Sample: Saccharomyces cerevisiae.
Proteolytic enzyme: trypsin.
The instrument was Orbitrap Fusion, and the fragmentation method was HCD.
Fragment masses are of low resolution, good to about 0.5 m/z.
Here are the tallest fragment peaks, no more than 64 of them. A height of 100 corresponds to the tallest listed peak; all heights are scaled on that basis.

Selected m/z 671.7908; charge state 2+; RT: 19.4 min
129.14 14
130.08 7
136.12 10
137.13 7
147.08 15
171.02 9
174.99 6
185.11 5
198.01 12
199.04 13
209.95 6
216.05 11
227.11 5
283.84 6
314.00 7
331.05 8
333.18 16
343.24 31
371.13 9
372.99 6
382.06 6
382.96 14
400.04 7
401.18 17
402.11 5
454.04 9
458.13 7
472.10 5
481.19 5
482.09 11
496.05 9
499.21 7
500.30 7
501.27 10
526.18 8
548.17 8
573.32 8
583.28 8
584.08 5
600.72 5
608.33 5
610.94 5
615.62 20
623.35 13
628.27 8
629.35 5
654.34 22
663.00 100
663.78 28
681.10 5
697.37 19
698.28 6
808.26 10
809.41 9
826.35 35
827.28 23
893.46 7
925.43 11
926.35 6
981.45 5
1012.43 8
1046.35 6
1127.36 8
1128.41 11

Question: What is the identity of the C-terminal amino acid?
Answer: Lysine, symbol K.

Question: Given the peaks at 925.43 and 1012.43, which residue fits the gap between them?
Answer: It works out to 87.00, which fits serine (S) (residue mass 87.03).

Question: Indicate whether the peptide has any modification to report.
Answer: No, there is none to report.

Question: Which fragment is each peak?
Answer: {"prec-H2O++": 663.00, "y7+": 826.35, "y7+ isotope": 827.28, "y6+": 697.37, "b4-NH3+": 401.18, "y3+": 333.18, "y1+": 147.08, "y1-H2O+": 129.14, "b2-NH3+": 199.04, "b2-H2O+": 198.01, "b2+": 216.05, "y8+": 925.43, "y7-H2O+": 808.26, "imm(Y)": 136.12, "y9+": 1012.43, "y5+": 583.28, "b6-H2O+": 628.27, "b3+": 331.05, "b3-NH3+": 314.00, "b5-H2O+": 499.21, "y6+ isotope": 698.28, "y8+ isotope": 926.35, "b4-NH3+ isotope": 402.11}

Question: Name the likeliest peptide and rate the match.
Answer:
  QSDSVENSYGEK, very high, 99%

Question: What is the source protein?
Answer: Bud site selection protein 6 (BUD6, P41697), residues 184 to 195.

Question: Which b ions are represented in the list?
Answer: b2 and b3.

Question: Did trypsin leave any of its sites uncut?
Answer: The peptide contains none.